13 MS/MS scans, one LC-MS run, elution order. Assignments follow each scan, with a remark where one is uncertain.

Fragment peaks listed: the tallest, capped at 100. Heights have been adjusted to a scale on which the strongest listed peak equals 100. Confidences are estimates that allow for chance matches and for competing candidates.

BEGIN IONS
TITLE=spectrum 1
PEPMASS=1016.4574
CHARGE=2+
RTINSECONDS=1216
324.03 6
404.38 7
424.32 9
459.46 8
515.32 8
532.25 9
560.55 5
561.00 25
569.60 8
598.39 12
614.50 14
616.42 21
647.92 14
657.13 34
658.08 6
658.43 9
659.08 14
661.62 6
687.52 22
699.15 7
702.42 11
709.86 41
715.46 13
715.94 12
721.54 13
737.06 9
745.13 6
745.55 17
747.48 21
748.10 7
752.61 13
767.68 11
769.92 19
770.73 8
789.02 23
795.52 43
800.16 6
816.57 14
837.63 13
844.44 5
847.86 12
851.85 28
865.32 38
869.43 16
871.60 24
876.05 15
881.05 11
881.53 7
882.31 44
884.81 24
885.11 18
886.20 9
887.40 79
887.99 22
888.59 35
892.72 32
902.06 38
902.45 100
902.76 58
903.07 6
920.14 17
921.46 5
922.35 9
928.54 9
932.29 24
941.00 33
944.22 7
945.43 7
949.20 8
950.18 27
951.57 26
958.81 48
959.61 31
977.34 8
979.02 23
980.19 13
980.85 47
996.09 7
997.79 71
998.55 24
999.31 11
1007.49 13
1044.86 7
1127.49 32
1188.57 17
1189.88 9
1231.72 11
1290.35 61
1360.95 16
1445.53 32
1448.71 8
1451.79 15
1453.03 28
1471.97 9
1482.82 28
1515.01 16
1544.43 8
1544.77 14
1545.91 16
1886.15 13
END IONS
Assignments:
| m/z | ion |
|---|---|
| 404.38 | y3 |
| 532.25 | y4 |
| 887.40 | y7 |
| 1188.57 | y10 |
| 1544.77 | y14 |
| 816.57 | y15++ |
| 851.85 | y16++ |
| 844.44 | b9 |
| 515.32 | y4-NH3 |
| 869.43 | y7-H2O |
| 1127.49 | b12-H2O |
| 1007.49 | parent-H2O++ |
| 1545.91 | y14 isotope |
Candidate sequences:
#1 EAEASPSGDTAEPEEKQEK (prob. 99%)
Theoretical neutral mass: 2030.8916 Da
Observed mass: 2030.900 Da

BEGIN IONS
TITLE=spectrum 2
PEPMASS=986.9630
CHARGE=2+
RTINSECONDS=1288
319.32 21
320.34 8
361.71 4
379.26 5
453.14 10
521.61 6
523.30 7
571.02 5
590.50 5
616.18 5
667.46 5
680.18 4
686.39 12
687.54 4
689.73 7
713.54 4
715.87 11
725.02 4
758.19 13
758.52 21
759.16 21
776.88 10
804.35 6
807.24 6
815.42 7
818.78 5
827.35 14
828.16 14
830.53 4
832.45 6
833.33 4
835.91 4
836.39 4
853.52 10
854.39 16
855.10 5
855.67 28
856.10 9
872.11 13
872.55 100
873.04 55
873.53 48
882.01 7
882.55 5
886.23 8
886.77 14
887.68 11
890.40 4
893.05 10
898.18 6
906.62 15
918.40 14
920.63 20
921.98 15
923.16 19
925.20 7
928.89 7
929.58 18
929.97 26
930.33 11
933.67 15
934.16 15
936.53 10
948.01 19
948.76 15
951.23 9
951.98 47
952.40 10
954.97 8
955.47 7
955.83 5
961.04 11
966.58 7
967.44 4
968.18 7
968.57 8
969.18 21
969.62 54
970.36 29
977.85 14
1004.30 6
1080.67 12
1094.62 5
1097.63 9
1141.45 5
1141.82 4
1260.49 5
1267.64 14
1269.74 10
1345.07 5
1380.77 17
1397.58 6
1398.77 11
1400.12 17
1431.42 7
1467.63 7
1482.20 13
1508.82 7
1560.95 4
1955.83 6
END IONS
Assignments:
| m/z | ion |
|---|---|
| 319.32 | y3 |
| 832.45 | y7 |
| 969.62 | y8 |
| 1097.63 | y9 |
| 1260.49 | y10 |
| 1560.95 | y13 |
| 713.54 | b7 |
| 1141.45 | b10 |
| 1269.74 | b11 |
| 1397.58 | b12 |
| 815.42 | y7-NH3 |
| 1080.67 | y9-NH3 |
| 453.14 | b5-NH3 |
| 1380.77 | b12-NH3 |
| 1508.82 | b13-NH3 |
| 686.39 | y6-H2O or y11-H2O++ |
| 977.85 | parent-H2O++ |
| 833.33 | y7 isotope |
Candidate sequences:
#1 GNLQGNEYQHQQQEATK (prob. 99%)
Theoretical neutral mass: 1971.9035 Da
Observed mass: 1971.911 Da

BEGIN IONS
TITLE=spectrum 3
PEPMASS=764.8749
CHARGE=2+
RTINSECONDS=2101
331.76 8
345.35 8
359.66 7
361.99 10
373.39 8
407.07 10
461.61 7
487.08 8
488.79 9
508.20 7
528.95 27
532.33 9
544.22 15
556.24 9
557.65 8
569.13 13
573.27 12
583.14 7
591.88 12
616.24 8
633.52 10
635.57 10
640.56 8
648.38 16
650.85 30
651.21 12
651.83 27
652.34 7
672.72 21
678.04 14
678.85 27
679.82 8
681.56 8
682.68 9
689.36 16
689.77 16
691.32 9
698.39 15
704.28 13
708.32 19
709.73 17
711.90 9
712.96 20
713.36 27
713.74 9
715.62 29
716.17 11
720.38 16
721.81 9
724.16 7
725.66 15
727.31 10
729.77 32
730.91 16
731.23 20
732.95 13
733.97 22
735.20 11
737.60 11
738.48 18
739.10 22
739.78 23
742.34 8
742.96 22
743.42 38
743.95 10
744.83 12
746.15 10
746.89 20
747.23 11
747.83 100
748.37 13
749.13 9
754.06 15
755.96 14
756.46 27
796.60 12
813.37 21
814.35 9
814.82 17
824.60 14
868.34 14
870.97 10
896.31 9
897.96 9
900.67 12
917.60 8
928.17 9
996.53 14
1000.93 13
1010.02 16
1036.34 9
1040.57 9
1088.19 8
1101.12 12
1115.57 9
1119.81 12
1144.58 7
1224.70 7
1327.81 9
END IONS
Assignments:
| m/z | ion |
|---|---|
| 715.62 | b8 |
| 633.52 | y5-H2O |
| 796.60 | y6-H2O |
| 640.56 | b7-H2O |
| 917.60 | b10-H2O |
| 755.96 | parent-H2O++ |
Candidate sequences:
#1 SSGRGRGGYGYQQR (prob. 90%)
Theoretical neutral mass: 1527.7291 Da
Organism: Arabidopsis thaliana
Observed mass: 1527.735 Da

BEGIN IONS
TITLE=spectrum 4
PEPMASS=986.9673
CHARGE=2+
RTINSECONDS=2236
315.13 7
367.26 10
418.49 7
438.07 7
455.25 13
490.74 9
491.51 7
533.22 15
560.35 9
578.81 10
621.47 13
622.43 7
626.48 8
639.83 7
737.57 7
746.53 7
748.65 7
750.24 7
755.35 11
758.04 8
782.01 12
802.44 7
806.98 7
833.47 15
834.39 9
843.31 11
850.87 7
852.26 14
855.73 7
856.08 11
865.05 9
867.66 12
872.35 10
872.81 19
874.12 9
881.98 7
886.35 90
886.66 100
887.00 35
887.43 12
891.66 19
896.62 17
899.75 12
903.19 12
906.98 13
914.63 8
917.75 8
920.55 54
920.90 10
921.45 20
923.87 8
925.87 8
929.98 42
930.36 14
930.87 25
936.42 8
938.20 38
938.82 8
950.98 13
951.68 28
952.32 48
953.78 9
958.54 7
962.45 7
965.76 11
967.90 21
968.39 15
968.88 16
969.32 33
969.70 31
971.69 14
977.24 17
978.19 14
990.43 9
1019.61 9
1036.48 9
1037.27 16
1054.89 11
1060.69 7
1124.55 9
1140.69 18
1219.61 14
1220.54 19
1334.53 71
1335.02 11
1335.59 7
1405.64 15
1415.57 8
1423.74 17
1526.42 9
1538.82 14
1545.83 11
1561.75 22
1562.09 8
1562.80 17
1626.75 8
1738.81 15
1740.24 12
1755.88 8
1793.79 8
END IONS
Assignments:
| m/z | ion |
|---|---|
| 418.49 | y4 |
| 533.22 | y5 |
| 746.53 | y7 |
| 833.47 | y8 |
| 920.55 | y9 |
| 1219.61 | y12 |
| 1334.53 | y13 |
| 1561.75 | y15 |
| 886.66 | y17++ |
| 1140.69 | b11 |
| 1626.75 | b16 |
| 1755.88 | b17 |
| 621.47 | b6-H2O |
| 737.57 | b7-NH3 |
| 1036.48 | b10-NH3 |
| 1423.74 | b14-NH3 |
| 1538.82 | b15-NH3 |
| 1738.81 | b17-NH3 |
| 834.39 | y8 isotope |
Candidate sequences:
#1 SNPINIDNNASSNVDAEAK (prob. 99%)
Theoretical neutral mass: 1971.9134 Da
Observed mass: 1971.920 Da

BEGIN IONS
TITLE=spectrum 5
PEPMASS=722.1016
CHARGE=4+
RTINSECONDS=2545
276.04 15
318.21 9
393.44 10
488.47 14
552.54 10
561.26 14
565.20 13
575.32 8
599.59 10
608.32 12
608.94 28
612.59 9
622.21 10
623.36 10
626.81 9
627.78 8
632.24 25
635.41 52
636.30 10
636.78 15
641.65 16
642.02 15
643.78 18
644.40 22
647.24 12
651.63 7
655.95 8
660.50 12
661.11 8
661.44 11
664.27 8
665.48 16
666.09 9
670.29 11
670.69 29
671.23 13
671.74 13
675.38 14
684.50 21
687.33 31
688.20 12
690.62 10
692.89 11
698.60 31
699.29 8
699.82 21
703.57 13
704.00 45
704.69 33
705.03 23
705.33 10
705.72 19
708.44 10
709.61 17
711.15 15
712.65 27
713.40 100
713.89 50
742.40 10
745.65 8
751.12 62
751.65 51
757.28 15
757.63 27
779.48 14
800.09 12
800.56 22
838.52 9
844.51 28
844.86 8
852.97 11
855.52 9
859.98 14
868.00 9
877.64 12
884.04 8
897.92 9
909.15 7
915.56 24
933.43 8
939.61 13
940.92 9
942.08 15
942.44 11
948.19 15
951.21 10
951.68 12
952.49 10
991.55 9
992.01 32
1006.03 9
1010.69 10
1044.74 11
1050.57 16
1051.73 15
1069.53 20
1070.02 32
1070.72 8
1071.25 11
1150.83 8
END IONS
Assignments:
| m/z | ion |
|---|---|
| 635.41 | y5 |
| 877.64 | y7 |
| 933.43 | y24+++ |
| 844.51 | b8 |
| 1069.53 | b19++ |
| 713.40 | b19+++ |
| 751.12 | b20+++ |
| 632.24 | b6 or b17+++ |
| 897.92 | b16++ or y15-H2O++ |
| 636.30 | y5 isotope |
Candidate sequences:
#1 SGM[Oxidation]LVQDPTKEPKHDDVDEIFNQAR (prob. 95%)
Theoretical neutral mass: 2884.3661 Da
Observed mass: 2884.377 Da

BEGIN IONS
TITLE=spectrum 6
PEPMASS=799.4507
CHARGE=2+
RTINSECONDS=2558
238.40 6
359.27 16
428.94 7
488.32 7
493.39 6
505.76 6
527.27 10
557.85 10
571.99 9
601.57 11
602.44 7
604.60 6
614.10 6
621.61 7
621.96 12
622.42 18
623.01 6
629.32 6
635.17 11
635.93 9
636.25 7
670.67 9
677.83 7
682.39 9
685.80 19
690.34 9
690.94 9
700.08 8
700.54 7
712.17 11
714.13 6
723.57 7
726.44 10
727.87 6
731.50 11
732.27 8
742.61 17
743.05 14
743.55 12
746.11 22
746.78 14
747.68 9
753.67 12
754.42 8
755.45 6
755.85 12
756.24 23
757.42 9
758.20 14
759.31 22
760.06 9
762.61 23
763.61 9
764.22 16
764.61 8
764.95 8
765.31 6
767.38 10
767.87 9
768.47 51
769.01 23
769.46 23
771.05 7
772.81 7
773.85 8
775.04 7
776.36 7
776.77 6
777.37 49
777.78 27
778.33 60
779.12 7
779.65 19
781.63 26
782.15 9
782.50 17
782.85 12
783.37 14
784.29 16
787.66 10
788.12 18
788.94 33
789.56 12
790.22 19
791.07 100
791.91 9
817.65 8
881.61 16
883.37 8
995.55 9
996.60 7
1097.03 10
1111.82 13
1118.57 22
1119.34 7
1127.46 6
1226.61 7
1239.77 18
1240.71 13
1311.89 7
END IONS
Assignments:
| m/z | ion |
|---|---|
| 359.27 | y3 |
| 488.32 | y4 |
| 601.57 | y5 |
| 700.54 | y6 |
| 428.94 | y7++ |
| 493.39 | y8++ |
| 621.96 | y10++ |
| 743.05 | y12++ |
| 742.61 | b6 |
| 1239.77 | b10 |
| 881.61 | b7-NH3 |
| 1240.71 | b10 isotope |
Candidate sequences:
#1 IIEEQERVIELAR (prob. 99%)
Theoretical neutral mass: 1596.8835 Da
Observed mass: 1596.887 Da

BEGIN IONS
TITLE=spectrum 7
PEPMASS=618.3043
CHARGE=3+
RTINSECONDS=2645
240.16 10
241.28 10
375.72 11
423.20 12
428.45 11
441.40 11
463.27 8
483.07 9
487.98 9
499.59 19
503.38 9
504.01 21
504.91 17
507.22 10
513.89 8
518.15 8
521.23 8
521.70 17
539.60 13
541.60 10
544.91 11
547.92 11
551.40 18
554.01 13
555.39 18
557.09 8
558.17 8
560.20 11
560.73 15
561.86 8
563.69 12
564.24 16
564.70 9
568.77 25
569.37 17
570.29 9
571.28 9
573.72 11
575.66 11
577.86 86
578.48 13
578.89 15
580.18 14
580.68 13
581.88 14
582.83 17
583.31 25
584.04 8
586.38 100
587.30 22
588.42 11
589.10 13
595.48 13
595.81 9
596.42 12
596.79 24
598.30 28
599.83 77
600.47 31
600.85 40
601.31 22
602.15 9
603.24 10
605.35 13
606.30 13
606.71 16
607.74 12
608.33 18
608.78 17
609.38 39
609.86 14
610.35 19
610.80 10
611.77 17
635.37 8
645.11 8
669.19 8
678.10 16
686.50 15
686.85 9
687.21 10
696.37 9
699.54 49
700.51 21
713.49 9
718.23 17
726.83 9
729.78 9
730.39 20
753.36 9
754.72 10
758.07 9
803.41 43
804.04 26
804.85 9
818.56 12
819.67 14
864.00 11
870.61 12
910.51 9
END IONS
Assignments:
| m/z | ion |
|---|---|
| 428.45 | y4 |
| 586.38 | y6 |
| 699.54 | y7 |
| 803.41 | y14++ |
| 753.36 | b6 |
| 521.23 | b8++ |
| 577.86 | b9++ |
| 678.10 | b11++ |
| 713.49 | b12++ |
| 587.30 | y6 isotope |
| 700.51 | y7 isotope |
Candidate sequences:
#1 SC[Carbamidomethyl]FEDNKC[Carbamidomethyl]LISAPALK (prob. 99%)
Theoretical neutral mass: 1851.8859 Da
Organism: Arabidopsis thaliana
Observed mass: 1851.891 Da

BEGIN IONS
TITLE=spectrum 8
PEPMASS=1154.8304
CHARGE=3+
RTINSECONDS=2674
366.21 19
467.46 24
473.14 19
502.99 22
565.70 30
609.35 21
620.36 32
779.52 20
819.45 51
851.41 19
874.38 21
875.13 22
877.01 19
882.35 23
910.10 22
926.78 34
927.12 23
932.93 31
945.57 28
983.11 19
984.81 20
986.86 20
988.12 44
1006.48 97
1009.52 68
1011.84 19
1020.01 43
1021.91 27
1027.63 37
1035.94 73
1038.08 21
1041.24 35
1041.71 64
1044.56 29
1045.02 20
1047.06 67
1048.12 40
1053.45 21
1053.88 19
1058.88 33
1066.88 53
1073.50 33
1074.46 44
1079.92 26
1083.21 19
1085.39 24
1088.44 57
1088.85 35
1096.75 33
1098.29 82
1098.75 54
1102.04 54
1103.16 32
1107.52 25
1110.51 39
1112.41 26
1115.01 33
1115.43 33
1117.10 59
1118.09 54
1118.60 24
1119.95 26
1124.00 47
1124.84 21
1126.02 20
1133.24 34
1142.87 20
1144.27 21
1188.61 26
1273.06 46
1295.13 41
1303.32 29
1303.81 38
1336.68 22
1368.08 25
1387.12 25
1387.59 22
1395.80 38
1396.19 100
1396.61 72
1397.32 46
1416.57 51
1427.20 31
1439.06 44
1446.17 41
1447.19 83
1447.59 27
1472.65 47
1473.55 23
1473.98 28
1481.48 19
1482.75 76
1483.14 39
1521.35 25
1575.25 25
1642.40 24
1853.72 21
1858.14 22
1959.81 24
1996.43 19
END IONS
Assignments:
| m/z | ion |
|---|---|
| 819.45 | y7 |
| 502.99 | y9++ |
| 932.93 | y17++ |
| 1006.48 | y18++ |
| 1079.92 | y19++ |
| 1303.32 | y23++ |
| 1395.80 | y25++ |
| 1446.17 | y26++ |
| 1088.44 | b11 |
| 1115.43 | b21++ |
| 1416.57 | b27++ |
| 473.14 | a5 |
| 1481.48 | b28++ or y27++ |
Candidate sequences:
#1 SLNGEATGQDDESFFDSDQQGDDGKSTELNQK (prob. 90%)
Theoretical neutral mass: 3461.4615 Da
Observed mass: 3461.469 Da

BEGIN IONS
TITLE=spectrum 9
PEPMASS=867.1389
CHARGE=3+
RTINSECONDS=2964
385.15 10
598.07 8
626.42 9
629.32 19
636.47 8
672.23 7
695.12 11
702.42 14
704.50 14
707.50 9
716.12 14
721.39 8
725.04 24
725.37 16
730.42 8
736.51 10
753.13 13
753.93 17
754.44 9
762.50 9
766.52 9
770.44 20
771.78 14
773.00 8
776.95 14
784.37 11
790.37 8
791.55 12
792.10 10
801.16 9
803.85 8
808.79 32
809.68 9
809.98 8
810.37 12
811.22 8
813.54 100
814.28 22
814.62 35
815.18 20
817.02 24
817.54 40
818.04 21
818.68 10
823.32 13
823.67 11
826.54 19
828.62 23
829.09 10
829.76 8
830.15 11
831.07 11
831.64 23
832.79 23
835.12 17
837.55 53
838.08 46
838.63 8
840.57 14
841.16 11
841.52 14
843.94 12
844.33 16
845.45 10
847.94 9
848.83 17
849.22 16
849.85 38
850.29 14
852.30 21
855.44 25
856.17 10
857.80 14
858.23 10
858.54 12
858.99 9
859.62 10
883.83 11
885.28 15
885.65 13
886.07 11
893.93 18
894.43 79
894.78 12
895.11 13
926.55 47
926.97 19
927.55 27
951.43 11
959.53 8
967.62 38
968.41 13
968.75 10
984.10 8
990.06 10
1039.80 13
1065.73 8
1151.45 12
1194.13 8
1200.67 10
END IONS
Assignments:
| m/z | ion |
|---|---|
| 629.32 | y6 |
| 813.54 | y8 |
| 926.55 | y9 |
| 1039.80 | y10 |
| 725.04 | y15++ |
| 817.02 | y17++ |
| 967.62 | b10 |
| 837.55 | b18++ |
| 894.43 | b19++ |
Candidate sequences:
#1 RPSANGTGILPSPTGPGILPSPAQGTR (prob. 45%)
#2 RPSANGTGLLPSPTGPGILPSPAQGTR (prob. 45%)
Observed mass: 2598.395 Da

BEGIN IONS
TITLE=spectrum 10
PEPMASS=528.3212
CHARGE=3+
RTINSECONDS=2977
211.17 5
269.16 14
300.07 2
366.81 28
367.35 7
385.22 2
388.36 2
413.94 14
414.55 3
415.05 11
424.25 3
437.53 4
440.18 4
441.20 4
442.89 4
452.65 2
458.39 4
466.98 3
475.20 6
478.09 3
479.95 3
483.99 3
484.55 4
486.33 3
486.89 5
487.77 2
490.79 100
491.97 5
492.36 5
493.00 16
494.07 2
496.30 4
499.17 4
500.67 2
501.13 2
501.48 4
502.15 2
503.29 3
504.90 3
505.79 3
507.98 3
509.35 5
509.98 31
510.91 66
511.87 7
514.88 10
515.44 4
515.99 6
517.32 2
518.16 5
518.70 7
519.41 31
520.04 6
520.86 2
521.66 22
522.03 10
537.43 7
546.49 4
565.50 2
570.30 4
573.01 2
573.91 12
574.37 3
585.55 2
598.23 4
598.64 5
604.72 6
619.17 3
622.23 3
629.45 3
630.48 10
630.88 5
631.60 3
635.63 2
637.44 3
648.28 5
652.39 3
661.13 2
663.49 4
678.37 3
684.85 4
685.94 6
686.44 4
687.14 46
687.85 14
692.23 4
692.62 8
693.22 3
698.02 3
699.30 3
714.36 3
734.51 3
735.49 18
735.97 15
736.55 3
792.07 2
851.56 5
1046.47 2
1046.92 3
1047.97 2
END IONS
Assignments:
| m/z | ion |
|---|---|
| 388.36 | y3 |
| 503.29 | y4 |
| 366.81 | y6++ |
| 573.91 | y10++ |
| 630.48 | y11++ |
| 687.14 | y12++ |
| 735.49 | y13++ |
| 490.79 | y13+++ |
| 211.17 | b2 |
| 637.44 | b6 |
| 851.56 | b8 |
Candidate sequences:
#1 LPLITVVDTKDQLK (prob. 99%)
Theoretical neutral mass: 1581.9342 Da
Observed mass: 1581.942 Da

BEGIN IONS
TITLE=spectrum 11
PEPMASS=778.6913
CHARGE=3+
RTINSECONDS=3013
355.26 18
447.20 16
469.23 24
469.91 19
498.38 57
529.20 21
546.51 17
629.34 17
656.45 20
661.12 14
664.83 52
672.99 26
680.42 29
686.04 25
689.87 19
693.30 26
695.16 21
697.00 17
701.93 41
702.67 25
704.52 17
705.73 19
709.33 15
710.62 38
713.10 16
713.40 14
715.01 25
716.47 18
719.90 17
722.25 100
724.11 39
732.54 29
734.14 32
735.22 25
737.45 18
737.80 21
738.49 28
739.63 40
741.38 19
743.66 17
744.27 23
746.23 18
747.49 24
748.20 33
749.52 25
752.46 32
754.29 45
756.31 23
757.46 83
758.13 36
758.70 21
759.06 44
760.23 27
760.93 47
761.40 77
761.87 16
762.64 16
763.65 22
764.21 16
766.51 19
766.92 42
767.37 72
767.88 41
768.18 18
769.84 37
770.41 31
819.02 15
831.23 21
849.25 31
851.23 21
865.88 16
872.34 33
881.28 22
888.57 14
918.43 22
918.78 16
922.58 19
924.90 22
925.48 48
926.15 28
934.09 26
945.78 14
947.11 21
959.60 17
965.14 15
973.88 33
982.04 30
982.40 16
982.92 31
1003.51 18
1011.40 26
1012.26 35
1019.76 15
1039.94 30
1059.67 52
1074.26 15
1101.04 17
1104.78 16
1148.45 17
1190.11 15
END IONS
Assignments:
| m/z | ion |
|---|---|
| 695.16 | y5 |
| 752.46 | y6 |
| 881.28 | y7 |
| 498.38 | y9++ |
| 701.93 | y12++ |
| 737.45 | y13++ |
| 819.02 | y14++ |
| 924.90 | y16++ |
| 982.04 | y17++ |
Candidate sequences:
#1 QKDNPDYAFLFGGEGHGYYR (prob. 90%)
Theoretical neutral mass: 2333.0501 Da
Organism: Arabidopsis thaliana
Observed mass: 2333.052 Da

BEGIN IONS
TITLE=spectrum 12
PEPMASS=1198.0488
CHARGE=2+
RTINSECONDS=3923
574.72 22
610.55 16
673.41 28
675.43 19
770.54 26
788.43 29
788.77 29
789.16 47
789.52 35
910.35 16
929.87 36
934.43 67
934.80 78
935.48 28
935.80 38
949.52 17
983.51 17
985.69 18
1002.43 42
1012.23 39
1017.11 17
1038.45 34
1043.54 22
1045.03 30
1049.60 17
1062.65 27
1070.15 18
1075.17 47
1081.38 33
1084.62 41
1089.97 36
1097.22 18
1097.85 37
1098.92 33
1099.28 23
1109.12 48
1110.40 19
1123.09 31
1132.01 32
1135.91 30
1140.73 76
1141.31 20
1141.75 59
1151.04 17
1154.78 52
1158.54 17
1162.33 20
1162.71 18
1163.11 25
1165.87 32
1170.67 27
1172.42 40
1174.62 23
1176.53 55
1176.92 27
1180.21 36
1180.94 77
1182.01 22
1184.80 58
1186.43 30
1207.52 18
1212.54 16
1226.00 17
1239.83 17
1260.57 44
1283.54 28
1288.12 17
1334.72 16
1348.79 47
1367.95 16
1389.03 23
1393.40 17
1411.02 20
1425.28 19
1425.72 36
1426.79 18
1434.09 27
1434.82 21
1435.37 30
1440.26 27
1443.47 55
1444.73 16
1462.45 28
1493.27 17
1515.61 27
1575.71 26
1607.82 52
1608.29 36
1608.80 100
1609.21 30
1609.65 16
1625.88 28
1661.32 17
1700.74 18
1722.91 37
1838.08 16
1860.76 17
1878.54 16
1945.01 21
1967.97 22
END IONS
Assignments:
| m/z | ion |
|---|---|
| 610.55 | y5 |
| 934.80 | y8 |
| 1097.85 | y9 |
| 1184.80 | y10 |
| 1607.82 | y13 |
| 1722.91 | y14 |
| 1838.08 | y15 |
| 1049.60 | y17++ |
| 673.41 | b6 |
| 788.43 | b7 |
| 770.54 | b7-H2O |
Candidate sequences:
#1 LPSMEDDPYYSYPNLFTSQK (prob. 90%)
Theoretical neutral mass: 2394.0726 Da
Observed mass: 2394.083 Da

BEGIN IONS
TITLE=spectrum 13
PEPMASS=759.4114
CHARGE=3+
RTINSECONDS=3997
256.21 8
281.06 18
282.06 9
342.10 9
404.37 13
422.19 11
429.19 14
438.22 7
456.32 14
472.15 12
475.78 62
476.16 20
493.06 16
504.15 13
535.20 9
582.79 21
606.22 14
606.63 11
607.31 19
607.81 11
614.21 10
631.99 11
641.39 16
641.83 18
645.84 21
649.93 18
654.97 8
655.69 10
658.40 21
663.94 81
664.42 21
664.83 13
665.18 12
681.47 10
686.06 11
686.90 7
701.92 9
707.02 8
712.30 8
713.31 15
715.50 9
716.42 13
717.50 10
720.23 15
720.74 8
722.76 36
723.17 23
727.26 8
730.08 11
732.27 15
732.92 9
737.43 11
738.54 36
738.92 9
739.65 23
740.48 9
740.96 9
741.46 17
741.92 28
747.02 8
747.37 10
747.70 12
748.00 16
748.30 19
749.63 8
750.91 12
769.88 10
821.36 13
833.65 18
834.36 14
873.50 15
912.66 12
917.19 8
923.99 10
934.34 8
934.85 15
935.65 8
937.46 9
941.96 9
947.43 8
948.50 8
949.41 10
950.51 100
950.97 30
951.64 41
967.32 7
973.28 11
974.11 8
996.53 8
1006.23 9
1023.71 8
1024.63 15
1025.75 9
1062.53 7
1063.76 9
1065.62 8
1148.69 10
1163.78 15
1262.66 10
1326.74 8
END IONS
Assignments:
| m/z | ion |
|---|---|
| 950.51 | y8 |
| 475.78 | y8++ |
| 738.54 | b6 |
| 934.85 | b8 |
| 1163.78 | b10 |
| 582.79 | b10++ |
| 1326.74 | b11 |
| 663.94 | b11++ |
| 654.97 | b11-H2O++ |
| 769.88 | b13++ or y13++ |
Candidate sequences:
#1 ILRLEIPVDNYPNFNFVGR (prob. 98%)
Theoretical neutral mass: 2275.2113 Da
Observed mass: 2275.212 Da

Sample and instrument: organism=Arabidopsis thaliana. Seedlings grown 12 days on Cu-sufficient or Cu-deficient plates; TST-AGO1 complexes purified on Strep-Tactin XT; short SDS-PAGE, in-gel trypsin digestion, C18 desalting; nanoLC C18 60 min gradient, Orbitrap Fusion positive DDA Top50 with CID ion-trap MS/MS. The sample: strain: Col-0; material: seedlings; time: 12 days growth; extract: Strep-Tactin affinity purification of TST-AGO1 complexes. Protease for the digest: trypsin. Acquisition details: instrument Orbitrap Fusion, fragmentation CID. Low-resolution MS/MS; allow 0.5 m/z on fragment masses.